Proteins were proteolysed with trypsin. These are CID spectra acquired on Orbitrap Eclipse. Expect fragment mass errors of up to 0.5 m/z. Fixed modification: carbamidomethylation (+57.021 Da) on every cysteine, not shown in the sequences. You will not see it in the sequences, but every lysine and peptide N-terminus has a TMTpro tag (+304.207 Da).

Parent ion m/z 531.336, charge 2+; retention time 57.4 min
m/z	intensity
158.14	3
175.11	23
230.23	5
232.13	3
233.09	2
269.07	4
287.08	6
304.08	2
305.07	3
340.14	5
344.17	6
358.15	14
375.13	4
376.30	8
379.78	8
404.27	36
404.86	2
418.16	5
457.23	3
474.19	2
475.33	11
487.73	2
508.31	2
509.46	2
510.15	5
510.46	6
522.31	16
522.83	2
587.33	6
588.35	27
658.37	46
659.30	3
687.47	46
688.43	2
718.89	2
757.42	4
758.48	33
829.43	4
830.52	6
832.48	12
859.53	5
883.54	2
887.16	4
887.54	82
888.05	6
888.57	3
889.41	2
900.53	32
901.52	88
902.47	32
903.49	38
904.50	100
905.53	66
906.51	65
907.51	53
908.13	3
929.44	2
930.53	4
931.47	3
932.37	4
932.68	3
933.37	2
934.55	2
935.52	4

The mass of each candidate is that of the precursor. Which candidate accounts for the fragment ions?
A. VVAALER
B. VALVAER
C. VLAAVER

Which one? B, VALVAER. Matches (b and y ions) = 6 for A, 12 for B and 9 for C.

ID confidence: 99%
Peak labels: 175.11 [y1], 304.08 [y2], 375.13 [y3], 474.19 [y4], 587.33 [y5], 658.37 [y6], 404.27 [b1], 475.33 [b2], 588.35 [b3], 687.47 [b4], 758.48 [b5], 887.54 [b6], 158.14 [y1-17], 287.08 [y2-17], 358.15 [y3-17], 376.30 [a1], 859.53 [a6], 522.31 [precursor-18^2+], 659.30 [y6 isotope], 688.43 [b4 isotope]